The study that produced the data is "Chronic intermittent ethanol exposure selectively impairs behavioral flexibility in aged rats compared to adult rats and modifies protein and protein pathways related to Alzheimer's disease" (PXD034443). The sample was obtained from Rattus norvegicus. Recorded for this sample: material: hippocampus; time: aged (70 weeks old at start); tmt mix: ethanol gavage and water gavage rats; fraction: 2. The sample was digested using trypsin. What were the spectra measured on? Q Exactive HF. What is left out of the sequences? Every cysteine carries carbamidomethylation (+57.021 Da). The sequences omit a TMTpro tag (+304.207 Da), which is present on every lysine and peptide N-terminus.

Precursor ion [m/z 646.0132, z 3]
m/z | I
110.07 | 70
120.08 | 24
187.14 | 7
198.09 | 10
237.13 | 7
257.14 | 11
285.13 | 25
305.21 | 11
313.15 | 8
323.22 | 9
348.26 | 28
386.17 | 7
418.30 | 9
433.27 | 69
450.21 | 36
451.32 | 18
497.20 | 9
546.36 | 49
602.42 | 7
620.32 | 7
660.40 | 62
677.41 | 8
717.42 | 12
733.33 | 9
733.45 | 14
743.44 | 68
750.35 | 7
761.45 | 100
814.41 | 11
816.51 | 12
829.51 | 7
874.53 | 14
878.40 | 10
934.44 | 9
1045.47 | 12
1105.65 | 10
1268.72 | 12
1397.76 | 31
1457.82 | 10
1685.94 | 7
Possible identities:
1. QLNTIQNAEAVHFF [confident]
Mods: only the fixed ones | Calculated mass: 1935.0175 Da | Mass error: +0.1 ppm | Explained intensity: 71% | Backbone bonds with an ion: 9 of 13 | From protein: 4-aminobutyrate aminotransferase, mitochondrial (Abat, P50554) | Protein positions: 61-74 | Protein's organism: Rattus norvegicus | Cleavage: one end was not made by the enzyme | Residues the ladder does not order: N7-E9, A10-V11
Fragment assignments:
y2 +FF 313.15
y3 +H 450.21
y5 +AV 620.32
y8 +NAE 934.44
b1 +Q 433.27
b2 +L 546.36
b3 +N 660.40
b4 +T 761.45
b5 +I 874.53
y9-NH3 1045.47
b4-H2O 743.44
a4 733.45
VH internal 237.13
HF-CO internal 257.14
HF internal 285.13
NAEA internal 386.17
H immonium 110.07
F immonium 120.08
whole tag 305.21